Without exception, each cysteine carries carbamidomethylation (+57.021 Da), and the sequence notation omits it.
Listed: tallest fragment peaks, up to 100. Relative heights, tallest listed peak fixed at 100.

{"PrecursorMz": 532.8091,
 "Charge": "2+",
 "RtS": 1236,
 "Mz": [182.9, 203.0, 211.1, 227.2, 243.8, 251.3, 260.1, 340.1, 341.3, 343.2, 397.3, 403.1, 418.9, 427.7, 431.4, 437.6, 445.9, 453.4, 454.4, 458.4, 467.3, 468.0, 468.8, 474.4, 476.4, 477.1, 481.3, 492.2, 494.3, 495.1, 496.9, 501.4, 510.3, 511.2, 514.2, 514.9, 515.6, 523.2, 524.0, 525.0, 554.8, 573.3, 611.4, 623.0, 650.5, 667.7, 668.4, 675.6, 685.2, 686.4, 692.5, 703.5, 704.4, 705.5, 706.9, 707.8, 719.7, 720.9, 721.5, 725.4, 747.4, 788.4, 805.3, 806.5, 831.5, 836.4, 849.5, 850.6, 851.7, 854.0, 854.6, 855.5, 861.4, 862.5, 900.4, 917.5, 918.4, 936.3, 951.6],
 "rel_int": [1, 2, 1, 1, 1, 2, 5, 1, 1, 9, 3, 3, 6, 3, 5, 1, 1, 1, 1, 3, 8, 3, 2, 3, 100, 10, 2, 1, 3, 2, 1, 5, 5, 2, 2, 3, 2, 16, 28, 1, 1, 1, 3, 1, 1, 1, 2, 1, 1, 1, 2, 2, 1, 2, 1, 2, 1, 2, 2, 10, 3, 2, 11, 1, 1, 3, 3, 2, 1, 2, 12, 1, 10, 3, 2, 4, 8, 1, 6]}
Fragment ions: 260.1 is y(2) +IK, 397.3 is y(3) +H, 510.3 is y(4) +L, 611.4 is y(5) +T, 725.4 is y(6) +N, 854.6 is y(7) +E, 427.7 is y(7) 2+, 951.6 is y(8) +P, 476.4 is y(8) 2+, 805.3 is b(7), 918.4 is b(8) +I, 836.4 is y(7)-H2O, 524.0 is p-H2O 2+, 855.5 is y(7) 13C
Rank 1: LPENTLHIK - 99%
PTMs: none; Monoisotopic mass: 1063.6026 Da; Error: +1.0 ppm; Share of listed intensity explained: 54%; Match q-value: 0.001

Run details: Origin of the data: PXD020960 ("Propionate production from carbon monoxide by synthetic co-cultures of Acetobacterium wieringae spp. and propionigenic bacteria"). Species in the dataset: Acetobacterium wieringae and Anaerotignum neopropionicum DSM 3847. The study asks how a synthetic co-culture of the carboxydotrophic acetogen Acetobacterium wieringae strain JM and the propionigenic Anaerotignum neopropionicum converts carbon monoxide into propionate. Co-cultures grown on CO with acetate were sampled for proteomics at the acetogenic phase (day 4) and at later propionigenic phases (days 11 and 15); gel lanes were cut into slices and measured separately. The sample: strain: Acetobacterium wieringae strain JM + Anaerotignum neopropionicum DSM 3847; material: cell pellet; treatment: carbon monoxide with 20 mM acetate; medium: basal medium with 1 mM formate, 0.1 g/L yeast extract, 20 mM acetate, CO/N2/CO2 (50:30:20) headspace; time: day 15; extract: SDS lysate, in-gel trypsin digest; fraction: gel slice 1. The sample was digested using trypsin. Note that the data were acquired on LTQ Orbitrap with CID fragmentation. MS2 resolution: low (0.5 m/z tolerance).